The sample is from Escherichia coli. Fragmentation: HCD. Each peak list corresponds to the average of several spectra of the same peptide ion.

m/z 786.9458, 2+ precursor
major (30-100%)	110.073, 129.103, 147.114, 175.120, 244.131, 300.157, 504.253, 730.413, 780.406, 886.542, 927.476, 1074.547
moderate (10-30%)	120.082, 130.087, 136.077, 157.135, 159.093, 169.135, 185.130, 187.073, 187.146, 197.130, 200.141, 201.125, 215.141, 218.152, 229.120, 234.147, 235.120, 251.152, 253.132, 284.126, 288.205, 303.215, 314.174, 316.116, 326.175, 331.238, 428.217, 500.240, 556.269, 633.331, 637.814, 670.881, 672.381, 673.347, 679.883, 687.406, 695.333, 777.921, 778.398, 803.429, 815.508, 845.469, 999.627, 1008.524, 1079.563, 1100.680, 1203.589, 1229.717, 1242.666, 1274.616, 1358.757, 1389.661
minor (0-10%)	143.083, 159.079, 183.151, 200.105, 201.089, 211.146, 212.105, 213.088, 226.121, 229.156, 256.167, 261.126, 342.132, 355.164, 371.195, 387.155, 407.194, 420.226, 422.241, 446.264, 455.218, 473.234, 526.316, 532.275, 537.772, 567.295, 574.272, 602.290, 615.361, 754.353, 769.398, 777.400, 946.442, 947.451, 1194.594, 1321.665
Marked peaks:
y1-H2O	129.103
y1-NH3	130.087
y1	147.114
a2	187.146
b2-H2O	197.130
y2-H2O	200.141
y2-NH3	201.125
b2	215.141
y2	218.152
int DLA	300.157
b3-H2O	326.175
y3	331.238
int QDLA	428.217
y4	446.264
b4-H2O	455.218
b4	473.234
b5-H2O	556.269
b5	574.272
y11^2	615.361
y12-H2O^2	670.881
y12^2	679.883
y6	687.406
y13^2	730.413
y7	815.508
y8	886.542
y9	999.627
y10	1100.680
y11	1229.717
b11	1242.666
y12	1358.757
Hits:
  ITEETLAKLQDLAK (prob. 99%)
Modifications: none; Monoisotopic mass: 1571.8770 Da; Protein match: Glucose-6-phosphate isomerase (pgi, P0A6T1); Location: 58-71; Protein's organism: Escherichia coli